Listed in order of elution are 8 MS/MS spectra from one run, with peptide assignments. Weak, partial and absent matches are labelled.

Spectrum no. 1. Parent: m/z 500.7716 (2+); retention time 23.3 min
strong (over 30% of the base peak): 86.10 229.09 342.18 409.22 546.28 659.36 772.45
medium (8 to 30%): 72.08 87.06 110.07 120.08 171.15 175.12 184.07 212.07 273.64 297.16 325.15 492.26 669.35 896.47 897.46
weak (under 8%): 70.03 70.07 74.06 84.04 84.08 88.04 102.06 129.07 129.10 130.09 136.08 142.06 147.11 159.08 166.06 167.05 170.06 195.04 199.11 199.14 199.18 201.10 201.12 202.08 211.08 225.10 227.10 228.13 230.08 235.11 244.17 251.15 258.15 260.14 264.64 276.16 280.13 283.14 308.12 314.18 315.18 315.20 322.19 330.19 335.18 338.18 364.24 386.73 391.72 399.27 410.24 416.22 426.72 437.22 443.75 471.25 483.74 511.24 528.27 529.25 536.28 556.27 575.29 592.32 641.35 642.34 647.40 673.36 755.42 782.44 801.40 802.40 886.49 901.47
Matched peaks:
y1 175.12
y2 322.19
y3 409.22
y4 546.28
y4(2+) 273.64
y5 659.36
y5(2+) 330.19
y6 772.45
y6(2+) 386.73
y7 886.49
y7(2+) 443.75
b2 229.09
b3 342.18
b5 592.32
y4-H2O 528.27
y4-NH3 529.25
y4-H2O(2+) 264.64
y5-H2O 641.35
y5-NH3 642.34
y6-NH3 755.42
b2-H2O 211.08
b2-NH3 212.07
b3-NH3 325.15
b5-NH3 575.29
a1 87.06
a2 201.10
a3 314.18
parent-NH3(2+) 492.26
HS internal 225.10
NI internal 228.13
SF internal 235.11
IH internal 251.15
IHS internal 338.18
IIH internal 364.24
Imm-L/I 86.10
Imm-H 110.07
Imm-F 120.08
Likeliest peptide: NNIIHSFR (99%)
Precursor mass error: +3.6 ppm | Matched intensity: 72% | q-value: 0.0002 | Order not fixed by the main ion series: none

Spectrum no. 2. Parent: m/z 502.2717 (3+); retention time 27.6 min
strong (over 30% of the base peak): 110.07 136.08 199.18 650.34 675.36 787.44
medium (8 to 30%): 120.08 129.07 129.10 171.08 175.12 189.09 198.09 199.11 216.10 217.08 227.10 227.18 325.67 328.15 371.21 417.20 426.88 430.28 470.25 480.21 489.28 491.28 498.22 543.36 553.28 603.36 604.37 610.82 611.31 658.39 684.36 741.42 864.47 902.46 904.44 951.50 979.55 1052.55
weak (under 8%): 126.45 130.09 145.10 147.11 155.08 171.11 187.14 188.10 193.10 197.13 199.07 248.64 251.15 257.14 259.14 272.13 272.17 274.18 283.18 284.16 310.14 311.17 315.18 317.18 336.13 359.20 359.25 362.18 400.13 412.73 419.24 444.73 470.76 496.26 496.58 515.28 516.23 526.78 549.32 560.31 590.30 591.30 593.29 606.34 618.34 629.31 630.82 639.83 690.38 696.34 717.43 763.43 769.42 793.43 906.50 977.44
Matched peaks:
y1 175.12
y2 272.17
y3 359.20
y4 496.26
y4(2+) 248.64
y5 553.28
y6 650.34
y6(2+) 325.67
y7 763.43
y8 864.47
y9 951.50
y10 1052.55
y10(2+) 526.78
y11(2+) 591.30
y12(2+) 639.83
y12(3+) 426.88
b2 227.18
y12-H2O(2+) 630.82
a2 199.18
PET-H2O internal 310.14
PET internal 328.15
PETST internal 516.23
PETSTI internal 629.31
Imm-H 110.07
Likeliest peptide: IIPETSTIPGHSPR (90%)
Precursor mass error: -7.5 ppm | Matched intensity: 35% | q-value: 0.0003 | Order not fixed by the main ion series: none

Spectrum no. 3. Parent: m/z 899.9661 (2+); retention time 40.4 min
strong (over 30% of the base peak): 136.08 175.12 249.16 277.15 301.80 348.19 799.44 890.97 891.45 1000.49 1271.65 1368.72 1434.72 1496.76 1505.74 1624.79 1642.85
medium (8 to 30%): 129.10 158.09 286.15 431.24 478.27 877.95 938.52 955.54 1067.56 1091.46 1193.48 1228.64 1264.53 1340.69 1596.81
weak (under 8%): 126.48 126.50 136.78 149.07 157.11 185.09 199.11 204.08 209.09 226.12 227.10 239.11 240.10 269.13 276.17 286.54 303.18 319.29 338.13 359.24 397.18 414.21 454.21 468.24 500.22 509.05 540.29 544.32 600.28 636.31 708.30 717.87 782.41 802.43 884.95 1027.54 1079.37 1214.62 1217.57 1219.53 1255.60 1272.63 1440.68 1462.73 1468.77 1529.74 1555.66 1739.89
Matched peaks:
y1 175.12
y2 303.18
y3 431.24
y4 544.32
y7 799.44
y8 955.54
y8(2+) 478.27
b2 277.15
b3 348.19
b8 1000.49
b11 1255.60
b12 1368.72
b13 1496.76
b14 1624.79
y1-H2O 157.11
y1-NH3 158.09
y2-NH3 286.15
y3-NH3 414.21
y7-NH3 782.41
y8-NH3 938.52
y9-NH3 1067.56
y10-NH3 1214.62
y11-NH3 1271.65
y12-NH3 1434.72
y12-NH3(2+) 717.87
y13-NH3 1505.74
a2 249.16
a12 1340.69
a14 1596.81
parent-H2O(2+) 890.97
parent-NH3(2+) 891.45
PS internal 185.09
Imm-Y 136.08
Likeliest peptide: IYAYGFERPSAIQQR (99%)
Precursor mass error: +0.8 ppm | Matched intensity: 73% | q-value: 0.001 | Order not fixed by the main ion series: I1-Y2, Y4-E7, P9-A11

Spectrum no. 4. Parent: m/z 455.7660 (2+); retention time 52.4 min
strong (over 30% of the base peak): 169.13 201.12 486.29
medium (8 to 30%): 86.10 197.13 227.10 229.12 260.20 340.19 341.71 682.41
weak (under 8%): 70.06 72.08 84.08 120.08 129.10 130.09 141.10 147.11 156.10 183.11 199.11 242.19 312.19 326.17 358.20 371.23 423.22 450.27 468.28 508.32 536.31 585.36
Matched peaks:
y1 147.11
y2 260.20
y4 486.29
y5 585.36
y6 682.41
y6(2+) 341.71
b2 229.12
b3 326.17
y1-H2O 129.10
y1-NH3 130.09
y2-H2O 242.19
y3-H2O 371.23
y4-H2O 468.28
a2 201.12
PV-CO internal 169.13
PV internal 197.13
PE-CO internal 199.11
PE internal 227.10
PEI internal 340.19
PVPE internal 423.22
PVPEI internal 536.31
Imm-V 72.08
Imm-K-NH3 84.08
Imm-L/I 86.10
Likeliest peptide: DLPVPEIK (99%)
Precursor mass error: +0.3 ppm | Matched intensity: 95% | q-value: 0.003 | Order not fixed by the main ion series: D1-L2, P5-E6

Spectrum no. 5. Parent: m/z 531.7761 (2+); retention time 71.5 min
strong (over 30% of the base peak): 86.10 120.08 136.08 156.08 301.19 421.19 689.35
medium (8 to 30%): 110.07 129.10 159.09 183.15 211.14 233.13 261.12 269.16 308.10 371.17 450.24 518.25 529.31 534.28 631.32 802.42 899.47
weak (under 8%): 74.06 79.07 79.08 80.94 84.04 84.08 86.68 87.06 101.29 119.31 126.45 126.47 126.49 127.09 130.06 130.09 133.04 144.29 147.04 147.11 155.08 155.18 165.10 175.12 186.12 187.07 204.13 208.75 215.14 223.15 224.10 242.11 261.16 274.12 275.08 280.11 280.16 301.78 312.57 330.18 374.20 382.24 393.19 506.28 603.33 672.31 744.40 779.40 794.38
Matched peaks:
y1 156.08
y2 269.16
y3 382.24
y4 529.31
y5 689.35
y6 802.42
y7 899.47
y7(2+) 450.24
b2 261.12
b3 374.20
b6 794.38
a2 233.13
PL-CO internal 183.15
PL internal 211.14
FL internal 261.16
LC(cam) internal 274.12
C(cam)F-CO internal 280.11
C(cam)F internal 308.10
PLC(cam) internal 371.17
LC(cam)F internal 421.19
PLC(cam)FL internal 631.32
PLC(cam)FLI internal 744.40
Imm-L/I 86.10
Imm-H 110.07
Imm-F 120.08
Imm-C(cam) 133.04
Imm-Y 136.08
Likeliest peptide: YPLC(cam)FLIH (99%)
Precursor mass error: +0.8 ppm | Matched intensity: 76% | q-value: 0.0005 | Order not fixed by the main ion series: none

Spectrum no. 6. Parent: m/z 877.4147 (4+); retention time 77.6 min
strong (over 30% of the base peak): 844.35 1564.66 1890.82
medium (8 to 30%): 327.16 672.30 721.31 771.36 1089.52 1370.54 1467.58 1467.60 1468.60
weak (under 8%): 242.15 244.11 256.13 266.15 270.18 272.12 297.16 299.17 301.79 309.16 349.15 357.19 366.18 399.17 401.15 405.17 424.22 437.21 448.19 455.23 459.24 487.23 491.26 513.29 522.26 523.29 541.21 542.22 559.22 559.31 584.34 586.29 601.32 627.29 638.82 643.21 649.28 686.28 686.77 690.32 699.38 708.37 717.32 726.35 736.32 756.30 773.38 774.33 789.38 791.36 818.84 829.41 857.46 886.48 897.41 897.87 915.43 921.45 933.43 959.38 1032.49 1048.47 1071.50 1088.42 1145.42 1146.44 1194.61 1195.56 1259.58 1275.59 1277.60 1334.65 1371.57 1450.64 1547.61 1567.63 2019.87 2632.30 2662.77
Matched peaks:
y3 405.17
y4 542.22
y8 844.35
y9 959.38
y10 1088.42
y11 1145.42
y13 1370.54
y14 1467.60
y15 1564.66
y19 1890.82
b3 272.12
b7 690.32
b8 789.38
b10 933.43
b11 1032.49
b12 1089.52
b13 1275.59
y15-NH3 1547.61
y15-NH3(2+) 774.33
b4-H2O 401.15
b6-H2O 559.22
b7-H2O 672.30
b8-H2O 771.36
b10-H2O 915.43
b12-H2O 1071.50
GW internal 244.11
PAS internal 256.13
APP internal 266.15
LVG internal 270.18
GAPA internal 297.16
APAS internal 327.16
GWL internal 357.19
PASAP internal 424.22
y14 isotope 1468.60
Likeliest peptide: EAAM(ox)GTLVSGVGWLVGAPASAPPPQGEN(deam)GSTGHRDD as its M+1 isotope (90%)
Matched intensity: 71% | Order not fixed by the main ion series: E1-A3, M4-L7, S9-G10, L14-A17, P18-A21, P24-Q25, G29-G32, R34-D36

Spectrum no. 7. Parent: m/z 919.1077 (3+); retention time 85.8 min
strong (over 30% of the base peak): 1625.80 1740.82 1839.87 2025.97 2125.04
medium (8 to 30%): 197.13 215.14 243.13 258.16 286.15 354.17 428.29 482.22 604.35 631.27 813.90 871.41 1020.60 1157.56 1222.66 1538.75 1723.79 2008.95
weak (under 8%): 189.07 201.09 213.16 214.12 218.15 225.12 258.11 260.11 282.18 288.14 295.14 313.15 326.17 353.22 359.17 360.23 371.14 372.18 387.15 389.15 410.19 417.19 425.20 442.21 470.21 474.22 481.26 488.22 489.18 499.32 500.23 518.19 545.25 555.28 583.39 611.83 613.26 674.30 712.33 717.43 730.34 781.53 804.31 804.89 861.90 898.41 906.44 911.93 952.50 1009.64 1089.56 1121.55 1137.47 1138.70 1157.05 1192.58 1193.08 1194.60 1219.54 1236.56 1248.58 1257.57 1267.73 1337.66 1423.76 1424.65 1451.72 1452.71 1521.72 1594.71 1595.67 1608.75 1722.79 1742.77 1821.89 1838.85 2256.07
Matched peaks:
y4 360.23
y6 604.35
y7 717.43
y9 1020.60
y11 1222.66
y11(2+) 611.83
y13 1451.72
y14 1538.75
y15 1625.80
y16 1740.82
y17 1839.87
y18 2025.97
y19 2125.04
y20 2256.07
y21(2+) 1157.05
y22(2+) 1192.58
b2 243.13
b3 372.18
b5 500.23
b6 631.27
b7 730.34
y14-NH3 1521.72
y15-NH3 1608.75
y15-NH3(2+) 804.89
y16-H2O 1722.79
y16-NH3 1723.79
y16-H2O(2+) 861.90
y17-H2O 1821.89
y17-NH3(2+) 911.93
y18-NH3 2008.95
y23-NH3(2+) 1248.58
b2-H2O 225.12
b3-H2O 354.17
b4-H2O 425.20
b5-H2O 482.22
b6-H2O 613.26
b7-H2O 712.33
b8-H2O 898.41
a2 215.14
GM internal 189.07
EA internal 201.09
GGV internal 214.12
EAG internal 258.11
VW-CO internal 258.16
AGM internal 260.11
VW internal 286.15
GMV internal 288.14
AGMV internal 359.17
EAGM internal 389.15
MVW internal 417.19
WVN(deam)S internal 488.22
y13 isotope 1452.71
Likeliest peptide: EIEAGMVWVN(deam)SSNDSDFRIPFGGVK (60%); else EIEAGMVWVNSSN(deam)DSDFRIPFGGVK (35%)

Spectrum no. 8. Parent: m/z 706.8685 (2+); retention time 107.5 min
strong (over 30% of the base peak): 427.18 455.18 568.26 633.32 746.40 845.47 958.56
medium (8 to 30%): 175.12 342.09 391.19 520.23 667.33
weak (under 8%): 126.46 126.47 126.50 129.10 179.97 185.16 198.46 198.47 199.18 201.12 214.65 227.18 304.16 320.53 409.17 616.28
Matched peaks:
y1 175.12
y2 304.16
y3 391.19
y4 520.23
y5 633.32
y6 746.40
y7 845.47
y8 958.56
b3 342.09
b4 455.18
b5 568.26
b6 667.33
a4 427.18
IL-CO internal 199.18
IL internal 227.18
Likeliest peptide: (pyro)-EDDILVLLESER (75%); else something else (25%)

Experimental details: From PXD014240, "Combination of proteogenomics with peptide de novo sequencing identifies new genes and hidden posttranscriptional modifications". Taxonomy: Sordaria macrospora. Sample conditions: strain: R19027 (wild type); genotype: wild type; genome: PRJNA391581; material: mycelium; time: 7 days; medium: BMM liquid medium; method: trypsin digestion, pH 8. The digesting enzyme was trypsin.